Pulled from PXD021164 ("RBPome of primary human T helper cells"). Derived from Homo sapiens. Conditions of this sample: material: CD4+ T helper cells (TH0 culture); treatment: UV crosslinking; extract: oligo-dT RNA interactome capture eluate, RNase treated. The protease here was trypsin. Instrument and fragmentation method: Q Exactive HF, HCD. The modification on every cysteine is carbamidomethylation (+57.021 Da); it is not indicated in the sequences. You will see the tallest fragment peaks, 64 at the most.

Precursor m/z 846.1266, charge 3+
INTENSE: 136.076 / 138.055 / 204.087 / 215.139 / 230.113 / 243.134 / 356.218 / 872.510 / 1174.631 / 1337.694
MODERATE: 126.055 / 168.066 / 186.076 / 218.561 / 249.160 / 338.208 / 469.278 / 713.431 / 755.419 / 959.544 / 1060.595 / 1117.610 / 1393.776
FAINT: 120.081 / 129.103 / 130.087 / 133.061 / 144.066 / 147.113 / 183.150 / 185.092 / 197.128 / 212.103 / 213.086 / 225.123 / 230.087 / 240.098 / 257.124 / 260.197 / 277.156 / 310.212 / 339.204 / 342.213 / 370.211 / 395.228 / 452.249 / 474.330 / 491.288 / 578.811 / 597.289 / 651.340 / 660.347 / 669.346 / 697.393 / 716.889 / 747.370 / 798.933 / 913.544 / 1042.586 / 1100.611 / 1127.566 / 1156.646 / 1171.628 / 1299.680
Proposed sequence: TVTAMIARELLYGGTSPTAETILK
ID confidence: highly likely
Modifications: none
Chemical formula: C112H190N28O36S
Monoisotopic mass: 2535.3618 Da
Mass error: -1.5 ppm
Matched intensity: 37%
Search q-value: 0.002
Cleavage: one end was not made by the enzyme
Peak annotations:
147.11 y1+
260.20 y2+
474.33 y4+
872.51 y8+
959.54 y9+
1060.60 y10+
1117.61 y11+
1174.63 y12+
1337.69 y13+
669.35 y13++
129.10 y1-H2O+
130.09 y1-NH3+
1042.59 y10-H2O+
578.81 y12-H2O++
660.35 y13-H2O++
716.89 y14-H2O++
338.21 internal-ELL-H2O
356.22 internal-ELL
136.08 imm. Y